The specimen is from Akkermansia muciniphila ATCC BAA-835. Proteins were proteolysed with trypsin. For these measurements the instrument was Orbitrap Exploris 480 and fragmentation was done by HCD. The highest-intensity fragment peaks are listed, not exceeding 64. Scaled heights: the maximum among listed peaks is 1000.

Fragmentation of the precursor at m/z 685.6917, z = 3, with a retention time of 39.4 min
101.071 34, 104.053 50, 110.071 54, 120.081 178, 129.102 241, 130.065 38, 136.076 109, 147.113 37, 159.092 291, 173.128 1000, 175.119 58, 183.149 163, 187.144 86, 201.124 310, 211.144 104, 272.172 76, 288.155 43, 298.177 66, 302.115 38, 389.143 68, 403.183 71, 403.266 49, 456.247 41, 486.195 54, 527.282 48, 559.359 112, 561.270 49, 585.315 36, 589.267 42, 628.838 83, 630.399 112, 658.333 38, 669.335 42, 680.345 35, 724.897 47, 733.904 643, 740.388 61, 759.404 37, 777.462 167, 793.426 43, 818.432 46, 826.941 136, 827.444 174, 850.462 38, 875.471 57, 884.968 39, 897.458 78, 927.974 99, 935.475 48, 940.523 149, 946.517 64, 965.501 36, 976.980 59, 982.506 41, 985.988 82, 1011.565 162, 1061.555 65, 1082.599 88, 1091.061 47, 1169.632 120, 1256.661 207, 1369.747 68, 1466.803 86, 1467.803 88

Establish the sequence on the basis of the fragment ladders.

The precursor has m/z 685.6917 and charge 3+, which gives a neutral mass of 2054.053 Da.

y ions in order from the C-terminus, measured from water plus a proton (19.018):
y1 147.113: +128.095 = K
y3 403.266: +256.153 = tentatively K + Q, order unknown
y ion 559.359: +156.093 = tentatively R, or G + V, order unknown
y ion 630.399: +71.040 = A
y ion 777.462: +147.063 = F
y ion 940.523: +163.061 = Y
y ion 1011.565: +71.042 = A
y ion 1082.599: +71.034 = A
y ion 1169.632: +87.033 = S
y ion 1256.661: +87.029 = S
y ion 1369.747: +113.086 = L/I
y ion 1466.803: +97.056 = P
How far from the last y ion to MH+? 588.26 = unidentified residues

In the b series, reading runs from the N-terminus and begins at a proton (1.007):
b2 201.124: +200.117 = tentatively L/I + S, or T + V, order unknown
b3 288.155: +87.031 = S
b4 403.183: +115.028 = D
b5 589.267: +186.084 = W

So far the sequence reads <200.117>SDWPLSSAAYFA<156.093><256.153>K, with masses in place of the unread parts. L is written for L/I.

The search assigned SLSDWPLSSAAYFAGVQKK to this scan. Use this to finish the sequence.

- SL: calculated 200.116, observed 200.117
- GV: calculated 156.090, observed 156.093
- QK: calculated 256.154, observed 256.153
Calculated mass 2054.047 Da; observed 2054.053 Da.

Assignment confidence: almost certain, 99%
Fragment assignments: 173.13 (a2), 733.90 (y14 2+), 201.12 (b2), 159.09 (imm. W), 129.10 (y1-H2O), 1256.66 (y12), 120.08 (imm. F), 827.44 (y15 2+ M+1), 777.46 (y7), 183.15 (int. PL-CO), 1011.57 (y9), 940.52 (y8), 826.94 (y15 2+), 1169.63 (y11), 630.40 (y6), 559.36 (y5), 136.08 (imm. Y), 211.14 (int. PL), 927.97 (y17 2+), 1082.60 (y10), 1467.80 (y14 M+1), 1466.80 (y14), 628.84 (y12 2+), 403.18 (b4), 389.14 (int. SDW), 1369.75 (y13), 298.18 (int. PLS), 486.20 (int. SDWP), 403.27 (y3), 561.27 (a5), 527.28 (int. PLSSAA), 724.90 (y14-H2O 2+), 818.43 (y15-NH3 2+), 288.16 (b3), 589.27 (b5), 456.25 (int. PLSSA), 302.12 (int. DW), 147.11 (y1), 585.32 (y11 2+), 101.07 (imm. Q)